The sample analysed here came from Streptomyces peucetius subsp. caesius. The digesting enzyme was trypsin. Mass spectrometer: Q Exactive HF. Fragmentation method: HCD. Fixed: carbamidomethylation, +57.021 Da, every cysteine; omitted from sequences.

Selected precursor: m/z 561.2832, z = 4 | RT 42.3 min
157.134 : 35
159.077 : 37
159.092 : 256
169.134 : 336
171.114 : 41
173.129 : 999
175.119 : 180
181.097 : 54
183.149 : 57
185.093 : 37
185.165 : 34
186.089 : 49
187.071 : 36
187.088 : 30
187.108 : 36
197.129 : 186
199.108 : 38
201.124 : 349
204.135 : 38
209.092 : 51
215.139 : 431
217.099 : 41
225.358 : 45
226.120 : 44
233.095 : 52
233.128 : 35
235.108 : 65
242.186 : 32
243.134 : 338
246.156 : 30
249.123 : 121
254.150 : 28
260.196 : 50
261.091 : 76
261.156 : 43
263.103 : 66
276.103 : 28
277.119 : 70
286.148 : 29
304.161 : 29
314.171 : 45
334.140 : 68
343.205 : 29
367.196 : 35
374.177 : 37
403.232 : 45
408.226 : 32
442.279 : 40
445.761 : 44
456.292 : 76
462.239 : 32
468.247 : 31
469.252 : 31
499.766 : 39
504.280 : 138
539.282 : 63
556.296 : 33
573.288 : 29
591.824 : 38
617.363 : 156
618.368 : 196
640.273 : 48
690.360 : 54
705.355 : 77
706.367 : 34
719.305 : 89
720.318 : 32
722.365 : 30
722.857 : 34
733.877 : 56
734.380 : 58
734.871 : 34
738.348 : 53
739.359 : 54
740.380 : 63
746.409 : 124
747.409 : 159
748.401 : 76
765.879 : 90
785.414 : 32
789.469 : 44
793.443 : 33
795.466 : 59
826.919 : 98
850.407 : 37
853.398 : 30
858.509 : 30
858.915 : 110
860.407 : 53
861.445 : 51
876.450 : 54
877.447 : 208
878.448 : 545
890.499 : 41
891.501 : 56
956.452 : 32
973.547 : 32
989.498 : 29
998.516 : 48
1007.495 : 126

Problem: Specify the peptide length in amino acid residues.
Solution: 19 residues in total.

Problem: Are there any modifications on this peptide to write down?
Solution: Yes. Mods: oxidation on M9.

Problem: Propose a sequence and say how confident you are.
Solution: SLEPVWSNM[+15.9949]ALHRPAEFNK [99%]

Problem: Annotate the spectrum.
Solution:
261.16  y2
408.23  y3
705.36  y6
861.45  y7
998.52  y8
499.77  y8²⁺
556.30  y9²⁺
591.82  y10²⁺
722.37  y12²⁺
765.88  y13²⁺
858.92  y14²⁺
201.12  b2
690.36  y12-CH4SO²⁺
733.88  y13-CH4SO²⁺
826.92  y14-CH4SO²⁺
850.41  y14-NH3²⁺
173.13  a2
159.09  imm(W)
734.38  y13-CH4SO²⁺ 13C

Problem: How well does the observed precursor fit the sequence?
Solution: We calculate m/z 561.2823, so the error is +1.6 ppm.